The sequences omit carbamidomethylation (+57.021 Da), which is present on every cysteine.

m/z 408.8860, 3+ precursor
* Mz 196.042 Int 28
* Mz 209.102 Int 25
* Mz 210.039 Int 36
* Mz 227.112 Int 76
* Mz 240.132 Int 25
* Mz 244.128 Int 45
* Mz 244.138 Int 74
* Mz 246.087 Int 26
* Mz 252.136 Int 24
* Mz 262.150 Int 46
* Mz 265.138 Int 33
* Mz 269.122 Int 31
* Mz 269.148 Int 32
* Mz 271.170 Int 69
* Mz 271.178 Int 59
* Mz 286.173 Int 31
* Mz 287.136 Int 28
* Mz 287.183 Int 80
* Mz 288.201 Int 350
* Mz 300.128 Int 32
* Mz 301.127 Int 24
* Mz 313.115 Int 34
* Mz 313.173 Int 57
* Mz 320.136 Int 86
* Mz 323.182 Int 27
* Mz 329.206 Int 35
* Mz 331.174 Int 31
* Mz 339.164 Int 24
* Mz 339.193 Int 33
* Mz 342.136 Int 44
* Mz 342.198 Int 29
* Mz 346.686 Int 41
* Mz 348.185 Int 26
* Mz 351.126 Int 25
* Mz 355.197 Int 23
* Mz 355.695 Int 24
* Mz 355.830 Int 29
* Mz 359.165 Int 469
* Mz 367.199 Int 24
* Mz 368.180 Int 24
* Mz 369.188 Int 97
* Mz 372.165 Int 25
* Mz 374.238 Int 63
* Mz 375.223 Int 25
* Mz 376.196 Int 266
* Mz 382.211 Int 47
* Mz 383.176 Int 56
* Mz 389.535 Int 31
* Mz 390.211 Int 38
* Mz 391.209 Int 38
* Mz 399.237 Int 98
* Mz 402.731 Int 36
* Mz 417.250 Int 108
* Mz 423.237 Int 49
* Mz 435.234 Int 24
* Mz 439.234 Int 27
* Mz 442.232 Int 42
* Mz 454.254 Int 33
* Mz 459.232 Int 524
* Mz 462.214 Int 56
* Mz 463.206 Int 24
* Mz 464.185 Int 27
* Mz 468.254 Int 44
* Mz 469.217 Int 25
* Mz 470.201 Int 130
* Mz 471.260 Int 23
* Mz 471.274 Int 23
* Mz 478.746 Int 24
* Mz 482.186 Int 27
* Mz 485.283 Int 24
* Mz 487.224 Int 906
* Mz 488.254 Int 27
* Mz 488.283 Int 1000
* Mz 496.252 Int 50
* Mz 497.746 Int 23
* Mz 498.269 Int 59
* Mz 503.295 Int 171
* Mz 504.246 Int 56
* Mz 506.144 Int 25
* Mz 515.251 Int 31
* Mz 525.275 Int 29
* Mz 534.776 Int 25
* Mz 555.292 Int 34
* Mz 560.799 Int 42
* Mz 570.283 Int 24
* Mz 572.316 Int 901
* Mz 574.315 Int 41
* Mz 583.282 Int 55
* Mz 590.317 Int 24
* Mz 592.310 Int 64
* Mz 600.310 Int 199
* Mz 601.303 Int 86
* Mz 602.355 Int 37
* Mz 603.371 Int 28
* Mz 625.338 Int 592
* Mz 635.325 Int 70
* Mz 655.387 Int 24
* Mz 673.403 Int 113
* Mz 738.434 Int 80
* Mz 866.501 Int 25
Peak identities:
209.102 → HA internal
227.112 → b2-NH3
244.138 → b2
271.178 → y2-NH3
288.201 → y2
313.173 → y5(2+)
331.174 → a3
342.136 → b3-NH3
359.165 → b3
369.188 → b6(2+)
399.237 → y3-H2O
417.250 → y3
459.232 → a4
469.217 → b4-H2O
470.201 → b4-NH3
471.260 → y4-NH3
487.224 → b4
488.283 → y4
560.799 → y9-NH3(2+)
572.316 → a5
583.282 → b5-NH3
600.310 → b5
625.338 → y5
738.434 → y6
866.501 → y7
Possible peptides:
1) SRDQIHAEIR (near certain, 99%)
Mods: none | Precursor error: -0.7 ppm | Intensity explained: 65% | Bonds covered: 7 of 9 | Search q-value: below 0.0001 | Protein: UrcA family protein (CCNA_03896, A0A0H3IA78) | Location: 105-114

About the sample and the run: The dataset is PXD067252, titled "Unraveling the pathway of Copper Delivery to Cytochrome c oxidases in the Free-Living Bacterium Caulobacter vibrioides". Sample source (organism): Caulobacter vibrioides NA1000. The sample: strain: NA1000; material: whole cells. Digestion of the proteins employed trypsin. Run on timsTOF Pro.